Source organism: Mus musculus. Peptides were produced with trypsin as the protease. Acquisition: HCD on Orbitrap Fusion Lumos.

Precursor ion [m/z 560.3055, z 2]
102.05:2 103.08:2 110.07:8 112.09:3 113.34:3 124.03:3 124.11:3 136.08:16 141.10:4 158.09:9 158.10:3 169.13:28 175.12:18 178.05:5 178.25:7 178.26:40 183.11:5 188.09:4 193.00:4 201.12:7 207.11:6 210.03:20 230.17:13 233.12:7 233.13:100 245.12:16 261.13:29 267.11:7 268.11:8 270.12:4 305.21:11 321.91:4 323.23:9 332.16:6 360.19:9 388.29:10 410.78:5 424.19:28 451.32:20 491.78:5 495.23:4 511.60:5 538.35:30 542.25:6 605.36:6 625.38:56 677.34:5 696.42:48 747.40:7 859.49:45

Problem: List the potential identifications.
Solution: M(+15.99)IYASSK(+304.21) (0.99)

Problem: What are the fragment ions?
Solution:
m/z 233.13: a2
m/z 625.38: y3
m/z 696.42: y4
m/z 859.49: y5
m/z 538.35: y2
m/z 261.13: b2
m/z 424.19: b3
m/z 451.32: y1
m/z 136.08: Imm-Y
m/z 305.21: intact tag
m/z 360.19: b3-CH4SO
m/z 495.23: b4

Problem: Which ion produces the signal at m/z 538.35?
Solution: The peak at m/z 538.35 comes from y2, that is, the last 2 residues (SK), charge 1+.

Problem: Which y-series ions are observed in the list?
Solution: y1, y2, y3, y4 and y5.

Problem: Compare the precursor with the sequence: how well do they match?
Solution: Error -0.2 ppm vs. calculated m/z 560.3056.